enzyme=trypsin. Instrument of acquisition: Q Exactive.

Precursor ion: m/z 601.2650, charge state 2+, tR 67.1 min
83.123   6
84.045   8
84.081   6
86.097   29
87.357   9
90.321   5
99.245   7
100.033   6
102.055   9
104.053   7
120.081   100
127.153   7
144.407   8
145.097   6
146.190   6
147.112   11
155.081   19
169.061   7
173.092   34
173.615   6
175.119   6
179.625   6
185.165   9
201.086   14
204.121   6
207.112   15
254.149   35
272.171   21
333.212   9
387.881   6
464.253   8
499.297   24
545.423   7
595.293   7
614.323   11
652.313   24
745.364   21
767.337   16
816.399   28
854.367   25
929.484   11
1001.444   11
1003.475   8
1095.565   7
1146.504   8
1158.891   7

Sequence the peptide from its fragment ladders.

For precursor m/z 601.2650 and charge 2+: neutral mass 1200.515 Da.

The y ladder begins at 19.018 (water plus a proton) and is read from the C-terminus:
y1 147.112: +128.094 = K
y3 333.212: +186.100 = a gap consistent with S + V
y4 464.253: +131.041 = M
y5 595.293: +131.040 = M
y6 652.313: +57.020 = G
y7 767.337: +115.024 = D
y8 854.367: +87.030 = S
y9 1001.444: +147.077 = F
Delta (MH+ - last y): 200.08 = a gap consistent with A + E

That gives <gap 200.08>FSDGMM<gap 186.100>K; these steps do not settle the rest.

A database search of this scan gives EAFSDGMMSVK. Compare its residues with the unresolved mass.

- EA: calculated 200.080, observed 200.08
- SV: calculated 186.100, observed 186.100
Total: 1200.515 Da calculated, 1200.515 Da from the precursor.

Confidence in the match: 0.99
Peak assignments:
| m/z | ion |
|---|---|
| 84.045 | Imm-E-H2O |
| 84.081 | Imm-K-NH3 |
| 102.055 | a1 |
| 104.053 | Imm-M |
| 120.081 | Imm-F |
| 147.112 | y1 |
| 173.092 | a2 |
| 201.086 | b2 |
| 333.212 | y3 |
| 464.253 | y4 |
| 595.293 | y5 |
| 652.313 | y6 |
| 767.337 | y7 |
| 854.367 | y8 |
| 1001.444 | y9 |